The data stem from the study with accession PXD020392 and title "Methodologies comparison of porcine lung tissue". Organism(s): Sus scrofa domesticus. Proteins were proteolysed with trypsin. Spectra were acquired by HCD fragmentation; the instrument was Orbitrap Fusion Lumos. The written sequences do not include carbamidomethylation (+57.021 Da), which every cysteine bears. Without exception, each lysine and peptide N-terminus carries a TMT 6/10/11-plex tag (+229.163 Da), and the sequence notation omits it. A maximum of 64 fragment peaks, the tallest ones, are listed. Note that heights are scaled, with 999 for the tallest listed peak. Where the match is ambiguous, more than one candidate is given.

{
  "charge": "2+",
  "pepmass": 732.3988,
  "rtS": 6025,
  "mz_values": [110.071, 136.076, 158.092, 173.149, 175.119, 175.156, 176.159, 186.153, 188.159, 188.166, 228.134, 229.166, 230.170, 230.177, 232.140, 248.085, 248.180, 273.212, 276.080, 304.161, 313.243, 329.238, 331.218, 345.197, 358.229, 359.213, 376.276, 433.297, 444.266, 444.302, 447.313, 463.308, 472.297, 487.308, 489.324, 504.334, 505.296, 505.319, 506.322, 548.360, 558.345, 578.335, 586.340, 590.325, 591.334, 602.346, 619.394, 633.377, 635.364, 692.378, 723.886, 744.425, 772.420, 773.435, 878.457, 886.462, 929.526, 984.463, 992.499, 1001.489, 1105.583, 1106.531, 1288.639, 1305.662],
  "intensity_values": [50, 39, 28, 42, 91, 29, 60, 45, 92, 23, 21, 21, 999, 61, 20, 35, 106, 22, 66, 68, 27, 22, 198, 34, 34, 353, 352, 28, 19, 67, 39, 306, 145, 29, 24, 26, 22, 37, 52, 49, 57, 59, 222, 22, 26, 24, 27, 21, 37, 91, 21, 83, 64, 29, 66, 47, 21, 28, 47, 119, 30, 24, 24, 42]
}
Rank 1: ELNWNDSK
Certainty: 99%
Mods: only the fixed ones; Precursor error: +0.6 ppm; Share of listed intensity explained: 67%; Bond coverage: 7 of 7; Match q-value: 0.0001; Measured neutral mass: 1462.783 Da; Order not fixed by the main ion series: none
Fragment ions: y1 +K 376.276, y2 +S 463.308, y3 +D 578.335, y4 +N 692.378, y5 +W 878.457, y6 +N 992.499, y7 +L 1105.583, b1 +E 359.213, b2 +L 472.297, b3 +N 586.340, b4 +W 772.420, b5 +N 886.462, b6 +D 1001.489, b6-NH3 984.463, a1 331.218, a2 444.302, a3 558.345, a4 744.425, precursor-NH3++ 723.886, internal LN 228.134, tag ion 230.170